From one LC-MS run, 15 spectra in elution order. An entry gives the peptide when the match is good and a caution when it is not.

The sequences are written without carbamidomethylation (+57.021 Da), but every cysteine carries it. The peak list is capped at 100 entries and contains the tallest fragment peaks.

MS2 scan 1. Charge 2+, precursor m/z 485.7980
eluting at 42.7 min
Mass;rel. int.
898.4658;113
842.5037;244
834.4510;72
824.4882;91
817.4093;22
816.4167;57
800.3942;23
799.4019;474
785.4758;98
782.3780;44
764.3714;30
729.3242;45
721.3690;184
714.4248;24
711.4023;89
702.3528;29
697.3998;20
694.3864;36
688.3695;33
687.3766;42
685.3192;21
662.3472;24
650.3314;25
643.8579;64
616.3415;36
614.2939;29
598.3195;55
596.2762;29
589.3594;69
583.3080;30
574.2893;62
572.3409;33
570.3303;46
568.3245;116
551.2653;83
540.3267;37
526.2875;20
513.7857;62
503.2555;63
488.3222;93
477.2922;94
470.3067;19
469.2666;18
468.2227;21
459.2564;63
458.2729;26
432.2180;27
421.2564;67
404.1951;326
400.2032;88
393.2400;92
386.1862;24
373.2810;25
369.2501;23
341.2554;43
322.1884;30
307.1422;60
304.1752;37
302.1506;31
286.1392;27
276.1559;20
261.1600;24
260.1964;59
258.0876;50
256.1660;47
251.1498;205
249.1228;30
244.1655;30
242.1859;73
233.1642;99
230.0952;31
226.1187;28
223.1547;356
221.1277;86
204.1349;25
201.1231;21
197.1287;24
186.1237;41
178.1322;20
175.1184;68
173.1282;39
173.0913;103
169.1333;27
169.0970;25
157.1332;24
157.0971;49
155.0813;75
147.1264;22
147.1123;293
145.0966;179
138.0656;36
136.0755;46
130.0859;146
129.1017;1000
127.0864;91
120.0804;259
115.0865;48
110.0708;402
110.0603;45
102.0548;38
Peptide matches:
1. KGPVSELLK [99%]
Theoretical neutral mass: 969.5859 Da
Mass error: -4.6 ppm
Explained intensity: 31%
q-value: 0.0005
Organism: Cricetulus griseus
Neutral mass: 969.581 Da
Matched peaks:
y1-H2O 129.1017
y1 147.1123
y8 842.5037
y1-NH3 130.0859
y7 785.4758
precursor-NH3++ 477.2922
y7++ 393.2400
b8 824.4882
b7 711.4023
y2-H2O 242.1859
y5 589.3594
y2 260.1964
b6 598.3195
b2 186.1237
Imm-E 102.0548
y3 373.2810
b2-NH3 169.0970

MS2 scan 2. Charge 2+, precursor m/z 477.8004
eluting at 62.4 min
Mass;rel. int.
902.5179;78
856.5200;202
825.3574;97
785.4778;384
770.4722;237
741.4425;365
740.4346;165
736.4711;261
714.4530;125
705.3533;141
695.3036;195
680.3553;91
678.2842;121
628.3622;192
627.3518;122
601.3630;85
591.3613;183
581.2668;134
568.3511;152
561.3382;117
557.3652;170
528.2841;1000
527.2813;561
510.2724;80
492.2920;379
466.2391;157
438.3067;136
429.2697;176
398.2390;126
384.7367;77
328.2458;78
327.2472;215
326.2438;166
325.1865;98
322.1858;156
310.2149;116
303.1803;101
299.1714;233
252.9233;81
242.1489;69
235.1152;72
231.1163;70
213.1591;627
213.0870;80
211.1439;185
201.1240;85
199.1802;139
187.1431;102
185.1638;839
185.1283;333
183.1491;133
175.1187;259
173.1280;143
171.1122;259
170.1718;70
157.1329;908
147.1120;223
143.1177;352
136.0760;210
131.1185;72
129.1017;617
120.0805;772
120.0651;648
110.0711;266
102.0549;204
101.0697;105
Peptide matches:
1. ALNVKPLVT [99%]
Theoretical neutral mass: 953.5910 Da
Mass error: -4.9 ppm
Explained intensity: 23%
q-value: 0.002
Organism: Cricetulus griseus
Neutral mass: 953.586 Da
Matched peaks:
a2 157.1329
y1 120.0651
b2 185.1283
b7 736.4711
y7 770.4722
b3 299.1714
y1-H2O 102.0549
y4 429.2697
y5 557.3652
internal-VKPL 438.3067
b4 398.2390
y2-H2O 201.1240

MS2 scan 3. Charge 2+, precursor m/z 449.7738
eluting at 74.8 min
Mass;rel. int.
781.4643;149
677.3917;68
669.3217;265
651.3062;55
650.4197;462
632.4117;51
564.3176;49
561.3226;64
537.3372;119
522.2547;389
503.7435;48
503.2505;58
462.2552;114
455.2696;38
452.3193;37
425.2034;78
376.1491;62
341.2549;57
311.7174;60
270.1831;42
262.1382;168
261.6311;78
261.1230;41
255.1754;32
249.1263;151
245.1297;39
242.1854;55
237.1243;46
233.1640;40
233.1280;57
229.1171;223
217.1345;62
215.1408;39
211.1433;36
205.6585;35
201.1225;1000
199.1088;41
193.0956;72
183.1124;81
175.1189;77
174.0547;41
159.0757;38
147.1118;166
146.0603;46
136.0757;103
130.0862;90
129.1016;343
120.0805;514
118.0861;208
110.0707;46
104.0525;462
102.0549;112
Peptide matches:
1. TPKPLLMV [95%]
Theoretical neutral mass: 897.5358 Da
Mass error: -3.0 ppm
Explained intensity: 25%
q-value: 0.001
Neutral mass: 897.533 Da
Matched peaks:
b6 650.4197
Imm-M 104.0525
y1 118.0861
y2 249.1263
b7 781.4643
b5 537.3372
b6-H2O 632.4117
b2 199.1088
internal-PLLM 455.2696
internal-KPLL 452.3193

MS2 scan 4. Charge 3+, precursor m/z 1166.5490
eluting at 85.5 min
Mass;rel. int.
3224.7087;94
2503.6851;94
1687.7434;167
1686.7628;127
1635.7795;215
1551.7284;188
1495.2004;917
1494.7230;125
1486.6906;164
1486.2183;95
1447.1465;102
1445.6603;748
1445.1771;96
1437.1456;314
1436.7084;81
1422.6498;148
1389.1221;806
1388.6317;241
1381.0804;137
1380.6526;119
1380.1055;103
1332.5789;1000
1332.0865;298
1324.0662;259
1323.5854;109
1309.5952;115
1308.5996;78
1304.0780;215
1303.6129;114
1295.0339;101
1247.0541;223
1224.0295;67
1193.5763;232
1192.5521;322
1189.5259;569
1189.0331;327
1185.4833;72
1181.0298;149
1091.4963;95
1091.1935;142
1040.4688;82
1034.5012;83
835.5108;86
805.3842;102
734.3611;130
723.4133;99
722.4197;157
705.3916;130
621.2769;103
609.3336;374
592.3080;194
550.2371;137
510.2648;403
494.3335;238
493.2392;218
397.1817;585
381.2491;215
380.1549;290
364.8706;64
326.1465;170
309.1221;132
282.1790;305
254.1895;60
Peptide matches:
1. NNPAIVIIGNNGQINYDHQNDGTTQ[Deamidated]ALASCQR [25%]
2. NNPAIVIIGNN[Deamidated]GQINYDHQNDGTTQALASCQR [10%]
3. NNPAIVIIGNNGQINYDHQN[Deamidated]DGTTQALASCQR [10%]
Neutral mass: 3496.625 Da
Matched peaks (first sequence):
b4 397.1817
y21++ 1189.5259
b5 510.2648
b6 609.3336
internal-PAI 282.1790
y24++ 1332.0865
b4-NH3 380.1549
y25++ 1388.6317
internal-PAIVI 494.3335
y11 1193.5763
b5-NH3 493.2392
internal-PAIV 381.2491
b6-NH3 592.3080
b3 326.1465
y15 1687.7434
b7 722.4197
y21-NH3++ 1181.0298
y13 1422.6498
y4 550.2371
b3-NH3 309.1221
y6 734.3611
b7-NH3 705.3916
y27++ 1494.7230
y12 isotope 1309.5952
y24-NH3++ 1323.5854
y25-NH3++ 1380.1055
y5 621.2769
y7 805.3842
y23-NH3++ 1295.0339
y26++ 1445.1771
b8 835.5108
y12 1308.5996

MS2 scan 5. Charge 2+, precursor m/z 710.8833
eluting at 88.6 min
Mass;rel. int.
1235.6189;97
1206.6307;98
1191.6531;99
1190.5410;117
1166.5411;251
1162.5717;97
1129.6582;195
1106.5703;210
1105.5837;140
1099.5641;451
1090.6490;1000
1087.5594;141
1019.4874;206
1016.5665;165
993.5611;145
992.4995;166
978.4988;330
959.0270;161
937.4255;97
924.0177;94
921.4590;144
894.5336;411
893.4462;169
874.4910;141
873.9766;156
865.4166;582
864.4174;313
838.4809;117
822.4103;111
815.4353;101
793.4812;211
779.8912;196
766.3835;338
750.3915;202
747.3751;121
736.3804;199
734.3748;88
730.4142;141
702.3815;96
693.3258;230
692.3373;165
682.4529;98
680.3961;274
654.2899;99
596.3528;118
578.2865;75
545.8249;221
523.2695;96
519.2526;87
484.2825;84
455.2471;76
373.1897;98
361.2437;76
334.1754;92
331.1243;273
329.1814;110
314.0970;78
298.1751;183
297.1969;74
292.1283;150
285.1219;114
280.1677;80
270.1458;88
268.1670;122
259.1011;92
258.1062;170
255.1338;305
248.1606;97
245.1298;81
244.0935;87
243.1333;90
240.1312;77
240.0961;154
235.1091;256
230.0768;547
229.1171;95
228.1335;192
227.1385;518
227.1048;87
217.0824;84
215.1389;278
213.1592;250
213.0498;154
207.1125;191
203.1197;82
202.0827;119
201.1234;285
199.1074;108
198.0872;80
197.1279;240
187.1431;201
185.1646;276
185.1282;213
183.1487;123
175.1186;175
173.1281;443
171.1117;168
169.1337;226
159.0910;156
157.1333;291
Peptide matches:
1. NDTPVTLGVYLTK [99%]
Theoretical neutral mass: 1419.7609 Da
Mass error: -6.3 ppm
Explained intensity: 21%
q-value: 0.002
Organism: Cricetulus griseus
Neutral mass: 1419.752 Da
Matched peaks:
y10 1090.6490
b2 230.0768
y8 894.5336
y6 680.3961
b3 331.1243
y10++ 545.8249
y7 793.4812
internal-TPV 298.1751
b2-NH3 213.0498
a2 202.0827
y11++ 596.3528
y2 248.1606
internal-TPV-H2O 280.1677
b3-NH3 314.0970
y3 361.2437

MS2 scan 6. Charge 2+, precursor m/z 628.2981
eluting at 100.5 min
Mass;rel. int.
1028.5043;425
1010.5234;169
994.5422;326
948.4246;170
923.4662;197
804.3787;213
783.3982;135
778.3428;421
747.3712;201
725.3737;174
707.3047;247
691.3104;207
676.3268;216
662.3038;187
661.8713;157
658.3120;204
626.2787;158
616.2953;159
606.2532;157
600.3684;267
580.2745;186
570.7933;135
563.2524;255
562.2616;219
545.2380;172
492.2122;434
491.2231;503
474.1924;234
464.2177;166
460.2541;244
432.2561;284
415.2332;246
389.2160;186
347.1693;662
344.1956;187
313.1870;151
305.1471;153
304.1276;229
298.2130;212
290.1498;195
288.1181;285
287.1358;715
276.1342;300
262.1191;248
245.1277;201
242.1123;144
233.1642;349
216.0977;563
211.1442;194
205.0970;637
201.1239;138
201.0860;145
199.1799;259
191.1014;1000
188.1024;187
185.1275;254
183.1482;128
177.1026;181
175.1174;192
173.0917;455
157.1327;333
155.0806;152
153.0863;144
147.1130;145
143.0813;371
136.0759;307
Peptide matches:
1. AAFGLSEAGFNTA [99%]
Theoretical neutral mass: 1254.5881 Da
Mass error: -5.1 ppm
Explained intensity: 58%
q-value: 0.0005
Neutral mass: 1254.582 Da
Matched peaks:
y2 191.1014
y3-H2O 287.1358
b4 347.1693
internal-FG 205.0970
internal-NT 216.0977
y5-H2O 491.2231
y2-H2O 173.0917
y5-NH3 492.2122
y8-H2O 778.3428
b2 143.0813
internal-AFG 276.1342
y3-NH3 288.1181
a5 432.2561
y6-NH3 563.2524
internal-FN 262.1191
b5 460.2541
y6-H2O 562.2616
b7 676.3268
b9 804.3787
y7-H2O 691.3104
b7-H2O 658.3120
b8 747.3712
b3 290.1498
internal-NT-CO 188.1024
y6 580.2745
internal-AFGL 389.2160
internal-FG-CO 177.1026
y10-H2O 948.4246
y3 305.1471
internal-EA 201.0860
internal-LS 201.1239

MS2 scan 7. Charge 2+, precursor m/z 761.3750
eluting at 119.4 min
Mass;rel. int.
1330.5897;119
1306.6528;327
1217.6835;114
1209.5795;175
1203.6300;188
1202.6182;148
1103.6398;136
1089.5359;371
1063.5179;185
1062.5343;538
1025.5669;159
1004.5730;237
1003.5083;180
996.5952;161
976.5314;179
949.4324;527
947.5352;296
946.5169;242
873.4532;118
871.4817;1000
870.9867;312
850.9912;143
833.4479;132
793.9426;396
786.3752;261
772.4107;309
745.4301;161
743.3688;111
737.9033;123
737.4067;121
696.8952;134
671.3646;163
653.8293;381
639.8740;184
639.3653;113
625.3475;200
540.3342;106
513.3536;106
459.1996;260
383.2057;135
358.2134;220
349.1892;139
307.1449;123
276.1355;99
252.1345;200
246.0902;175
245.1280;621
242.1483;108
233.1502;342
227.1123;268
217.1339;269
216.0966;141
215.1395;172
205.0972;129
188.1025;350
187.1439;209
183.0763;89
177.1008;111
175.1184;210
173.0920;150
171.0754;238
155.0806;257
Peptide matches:
1. NTPFLYDLVMTHA [99%]
Theoretical neutral mass: 1520.7334 Da
Mass error: +1.4 ppm
Explained intensity: 26%
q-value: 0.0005
Neutral mass: 1520.735 Da
Matched peaks:
y9 1062.5343
y8 949.4324
y11++ 653.8293
a2 188.1025
y11 1306.6528
y2 227.1123
y7 786.3752
y4 459.1996
internal-PFL 358.2134
y10 1209.5795
y6 671.3646
b2 216.0966

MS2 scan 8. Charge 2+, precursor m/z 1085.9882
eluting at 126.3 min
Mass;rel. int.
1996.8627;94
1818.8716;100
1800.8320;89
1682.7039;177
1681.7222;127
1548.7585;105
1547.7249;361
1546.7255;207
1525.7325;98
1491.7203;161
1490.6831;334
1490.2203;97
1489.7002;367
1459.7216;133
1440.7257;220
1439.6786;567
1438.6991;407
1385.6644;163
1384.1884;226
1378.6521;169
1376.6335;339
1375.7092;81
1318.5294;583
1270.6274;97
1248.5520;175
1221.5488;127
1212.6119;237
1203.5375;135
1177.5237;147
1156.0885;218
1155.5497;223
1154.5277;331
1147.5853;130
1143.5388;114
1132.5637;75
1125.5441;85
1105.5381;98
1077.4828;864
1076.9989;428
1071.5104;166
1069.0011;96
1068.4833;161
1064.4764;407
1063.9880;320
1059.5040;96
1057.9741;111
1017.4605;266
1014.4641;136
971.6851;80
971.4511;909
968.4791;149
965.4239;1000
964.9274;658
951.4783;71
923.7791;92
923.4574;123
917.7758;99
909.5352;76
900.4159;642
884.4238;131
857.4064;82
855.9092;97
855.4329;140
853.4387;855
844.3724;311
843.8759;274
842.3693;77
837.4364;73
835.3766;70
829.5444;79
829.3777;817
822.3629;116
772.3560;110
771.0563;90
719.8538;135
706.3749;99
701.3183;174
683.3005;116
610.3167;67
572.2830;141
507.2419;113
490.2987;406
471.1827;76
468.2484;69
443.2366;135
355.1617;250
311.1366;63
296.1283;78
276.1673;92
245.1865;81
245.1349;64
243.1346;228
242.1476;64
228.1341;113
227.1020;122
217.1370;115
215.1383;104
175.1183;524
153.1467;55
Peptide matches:
1. IEIESFFEGEDFSETLTR plus a sodium ion in place of a proton (+21.982 Da), site not determined [90%]
Neutral mass: 2169.962 Da
Matched peaks:
y16++ isotope 965.4239
precursor-NH3++ 1077.4828
y7 853.4387
y16++ 964.9274
b11 1318.5294
y1 175.1183
precursor-H2O++ 1076.9989
y4 490.2987
y10 1154.5277
y14++ isotope 844.3724
y14++ 843.8759
b8 1017.4605
b2 243.1346
y8 968.4791
b5 572.2830
b10 1203.5375
a2 215.1383
y6 706.3749
b17 1996.8627
y2 276.1673

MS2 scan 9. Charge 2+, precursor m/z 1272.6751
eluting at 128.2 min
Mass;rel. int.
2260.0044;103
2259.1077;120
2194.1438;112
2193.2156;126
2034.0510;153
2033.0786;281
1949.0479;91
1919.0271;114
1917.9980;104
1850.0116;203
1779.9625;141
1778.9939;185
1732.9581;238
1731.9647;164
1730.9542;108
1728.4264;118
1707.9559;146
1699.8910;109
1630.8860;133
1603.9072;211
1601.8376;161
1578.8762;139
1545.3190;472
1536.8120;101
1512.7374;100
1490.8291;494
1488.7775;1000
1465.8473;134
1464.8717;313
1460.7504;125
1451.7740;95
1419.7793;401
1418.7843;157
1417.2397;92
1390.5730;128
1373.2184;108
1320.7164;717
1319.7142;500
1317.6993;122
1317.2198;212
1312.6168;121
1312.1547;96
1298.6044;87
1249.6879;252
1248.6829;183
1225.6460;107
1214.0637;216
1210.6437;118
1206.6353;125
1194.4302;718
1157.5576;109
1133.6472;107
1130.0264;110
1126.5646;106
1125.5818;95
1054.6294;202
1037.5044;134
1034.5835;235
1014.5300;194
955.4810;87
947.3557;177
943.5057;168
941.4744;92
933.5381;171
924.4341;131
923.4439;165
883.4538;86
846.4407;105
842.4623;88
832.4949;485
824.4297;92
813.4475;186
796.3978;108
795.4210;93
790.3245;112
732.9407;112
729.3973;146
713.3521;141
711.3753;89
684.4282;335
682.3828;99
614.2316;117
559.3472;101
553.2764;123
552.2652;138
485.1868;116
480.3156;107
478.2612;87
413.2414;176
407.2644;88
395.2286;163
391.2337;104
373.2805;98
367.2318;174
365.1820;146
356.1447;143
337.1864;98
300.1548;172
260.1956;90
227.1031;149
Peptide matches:
1. ELGLVDGQELAVADVTTPQTVLFK picked at isotope +1 [30%]
Neutral mass: 2543.336 Da (M+1 peak)
Matched peaks:
y12 isotope 1320.7164
y12 1319.7142
y7 832.4949
y13 isotope 1419.7793
y11 isotope 1249.6879
y16 isotope 1732.9581
y9 1034.5835
y11 1248.6829
b4 413.2414
b3 300.1548
y8 933.5381
b9-H2O 923.4439
y16 1731.9647
b4-H2O 395.2286
y13 1418.7843
b10-NH3 1037.5044
b9-NH3 924.4341
b12-H2O 1206.6353
y10 1133.6472
b11 1125.5818
y3 407.2644

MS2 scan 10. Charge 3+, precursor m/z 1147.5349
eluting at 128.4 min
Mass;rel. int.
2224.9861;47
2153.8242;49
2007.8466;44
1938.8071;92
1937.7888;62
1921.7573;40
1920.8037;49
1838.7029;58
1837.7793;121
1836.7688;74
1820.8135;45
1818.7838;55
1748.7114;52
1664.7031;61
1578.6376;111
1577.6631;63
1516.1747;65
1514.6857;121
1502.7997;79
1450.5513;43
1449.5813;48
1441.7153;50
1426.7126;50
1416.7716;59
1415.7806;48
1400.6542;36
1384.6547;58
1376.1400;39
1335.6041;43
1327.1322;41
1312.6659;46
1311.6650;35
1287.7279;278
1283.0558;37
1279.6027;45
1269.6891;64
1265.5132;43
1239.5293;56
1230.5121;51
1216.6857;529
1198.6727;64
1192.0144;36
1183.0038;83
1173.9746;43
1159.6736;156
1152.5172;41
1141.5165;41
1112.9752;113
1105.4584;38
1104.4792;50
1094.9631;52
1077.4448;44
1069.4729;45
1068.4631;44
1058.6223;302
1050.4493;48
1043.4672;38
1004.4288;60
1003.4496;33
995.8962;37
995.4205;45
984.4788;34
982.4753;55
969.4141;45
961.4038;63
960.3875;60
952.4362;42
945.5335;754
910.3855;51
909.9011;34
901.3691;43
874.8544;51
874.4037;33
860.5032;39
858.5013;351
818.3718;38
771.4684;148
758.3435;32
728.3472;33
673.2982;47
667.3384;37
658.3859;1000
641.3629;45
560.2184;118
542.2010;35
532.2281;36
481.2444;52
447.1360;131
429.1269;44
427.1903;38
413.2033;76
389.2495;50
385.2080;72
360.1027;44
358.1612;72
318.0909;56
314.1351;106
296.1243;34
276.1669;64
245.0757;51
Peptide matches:
1. SDDELLDDFFHDQ[Deamidated]STATSQAGTLSSIPTALTR [65%]
2. SDDELLDDFFHDQSTATSQ[Deamidated]AGTLSSIPTALTR [25%]
Organism: Cricetulus griseus
Neutral mass: 3439.583 Da
Matched peaks (first sequence):
y6 658.3859
y9 945.5335
y12 1216.6857
y8 858.5013
y10 1058.6223
y13 1287.7279
y11 1159.6736
y7 771.4684
b4 447.1360
b5 560.2184
b20++ 1112.9752
b13 1578.6376
b17 1938.8071
b22-H2O++ 1183.0038
y15 1502.7997
internal-DEL 358.1612
internal-SSIP 385.2080
y12-H2O 1198.6727
y2 276.1669
y26++ 1384.6547
b23-H2O++ 1239.5293
b3 318.0909
b15-H2O 1748.7114
b15-H2O++ 874.8544
internal-DE 245.0757
y3 389.2495
b17-H2O 1920.8037
y14 1415.7806
b12 1449.5813
b6 673.2982
y6-NH3 641.3629
b4-H2O 429.1269
b19++ 1077.4448
internal-DDE 360.1027
precursor-H2O+++ 1141.5165
y25++ 1327.1322
b17-NH3 1921.7573
y26-NH3++ 1376.1400
b24-H2O++ 1283.0558
a5 532.2281
b22++ 1192.0144
b5-H2O 542.2010

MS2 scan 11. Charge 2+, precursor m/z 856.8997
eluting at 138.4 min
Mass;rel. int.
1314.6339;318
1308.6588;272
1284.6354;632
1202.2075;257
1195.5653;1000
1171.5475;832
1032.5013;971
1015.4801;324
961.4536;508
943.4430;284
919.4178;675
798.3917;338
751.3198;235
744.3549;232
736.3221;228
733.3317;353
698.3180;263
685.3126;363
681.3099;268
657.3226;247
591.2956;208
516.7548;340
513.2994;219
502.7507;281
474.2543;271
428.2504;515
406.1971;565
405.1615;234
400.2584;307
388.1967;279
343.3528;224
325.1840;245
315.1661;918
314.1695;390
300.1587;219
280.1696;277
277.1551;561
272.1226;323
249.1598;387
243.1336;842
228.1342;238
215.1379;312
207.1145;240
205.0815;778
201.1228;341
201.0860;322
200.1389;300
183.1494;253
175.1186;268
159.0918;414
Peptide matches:
1. FSPLCQWLYLEAAD [90%]
Theoretical neutral mass: 1711.7916 Da
Mass error: -3.9 ppm
Explained intensity: 37%
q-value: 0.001
Neutral mass: 1711.785 Da
Matched peaks:
b9 1195.5653
b8 1032.5013
y2 205.0815
b7 919.4178
internal-YLE 406.1971
Imm-W 159.0918
internal-LEA 314.1695
internal-PLCQW 685.3126
b6 733.3317
b8-NH3 1015.4801
internal-EAA 272.1226
b10 1308.6588
y6 681.3099
a2 207.1145
y4 405.1615
internal-QWLY 591.2956

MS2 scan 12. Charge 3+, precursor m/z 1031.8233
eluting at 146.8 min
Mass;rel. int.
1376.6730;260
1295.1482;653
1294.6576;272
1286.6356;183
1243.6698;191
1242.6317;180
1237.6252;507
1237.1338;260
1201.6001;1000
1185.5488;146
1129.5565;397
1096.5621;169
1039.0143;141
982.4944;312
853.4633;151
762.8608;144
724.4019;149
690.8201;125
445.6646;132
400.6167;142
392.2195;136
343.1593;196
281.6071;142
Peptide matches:
1. LDNYDAPDIANIAISNELFEEAFAIFR plus a sodium ion in place of a proton (+21.982 Da), site not determined [40%]
Neutral mass: 3092.448 Da
Matched peaks:
y21++ 1201.6001
y23++ isotope 1295.1482
y22++ isotope 1237.6252
y9 1129.5565
y8 982.4944
y23++ 1294.6576
y11-NH3 1376.6730
y22++ 1237.1338
b3 343.1593
y10 1242.6317
y7 853.4633
y6 724.4019
y18++ 1039.0143

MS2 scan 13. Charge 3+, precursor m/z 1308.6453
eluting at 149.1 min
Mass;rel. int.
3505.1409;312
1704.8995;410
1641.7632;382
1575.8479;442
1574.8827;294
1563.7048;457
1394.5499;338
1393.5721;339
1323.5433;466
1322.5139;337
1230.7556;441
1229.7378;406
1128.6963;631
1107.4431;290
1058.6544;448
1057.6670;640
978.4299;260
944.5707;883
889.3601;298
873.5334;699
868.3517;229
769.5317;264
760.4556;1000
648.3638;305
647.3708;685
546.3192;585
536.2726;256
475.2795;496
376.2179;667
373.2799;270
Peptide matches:
1. AFELDDTDAESGAAAVDLSVELEDTETALAILTAVTQK picked at isotope +1 [90%]
Theoretical neutral mass: 3921.9106 Da
Explained intensity: 64%
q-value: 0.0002
Neutral mass: 3922.914 Da (M+1 peak)
Matched peaks:
y7 760.4556
y9 944.5707
y8 873.5334
y6 647.3708
y3 376.2179
y10 1057.6670
y11 1128.6963
y5 546.3192
y4 475.2795
b16 1563.7048
y12 1229.7378
b14 1393.5721
b13 1322.5139
b8-H2O 889.3601
y15 1574.8827
b10 1107.4431

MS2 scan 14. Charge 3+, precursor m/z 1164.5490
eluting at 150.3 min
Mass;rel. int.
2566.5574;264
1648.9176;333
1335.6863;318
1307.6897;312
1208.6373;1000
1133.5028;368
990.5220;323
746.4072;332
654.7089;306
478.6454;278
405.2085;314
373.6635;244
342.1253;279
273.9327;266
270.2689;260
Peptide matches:
1. MLATGECTPEDLCFSLQETVFAMLVEITER picked at isotope +1 [60%]
Neutral mass: 3490.625 Da (M+1 peak)
Matched peaks:
y10 1208.6373
y6 746.4072
y8 990.5220
y3 405.2085
y11 1307.6897

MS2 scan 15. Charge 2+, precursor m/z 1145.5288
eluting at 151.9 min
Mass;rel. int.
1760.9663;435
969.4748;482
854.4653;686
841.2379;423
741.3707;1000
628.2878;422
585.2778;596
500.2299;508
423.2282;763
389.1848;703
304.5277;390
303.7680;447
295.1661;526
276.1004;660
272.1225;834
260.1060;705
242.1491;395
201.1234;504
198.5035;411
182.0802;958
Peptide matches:
1. GVDLDQLLDM[Oxidation]SYEQLMQLY [55%]
2. GVDLDQLLDMSYEQLM[Oxidation]QLY [45%]
Neutral mass: 2289.043 Da
Matched peaks (first sequence):
b7 741.3707
y1 182.0802
b3 272.1225
y3 423.2282
internal-MQ 260.1060
b8 854.4653
y2 295.1661
b5 500.2299
b9 969.4748
b6 628.2878
internal-QL 242.1491

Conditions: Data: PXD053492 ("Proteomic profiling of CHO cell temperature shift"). The sample derives from Cricetulus griseus. Experimental condition: strain: CHO-K1 (monoclonal antibody producing); material: cells; medium: SFM-II; treatment: temperature shift to 31 °C. Enzymatic digestion was performed using trypsin. The instrument was Orbitrap Eclipse, and the fragmentation method was HCD.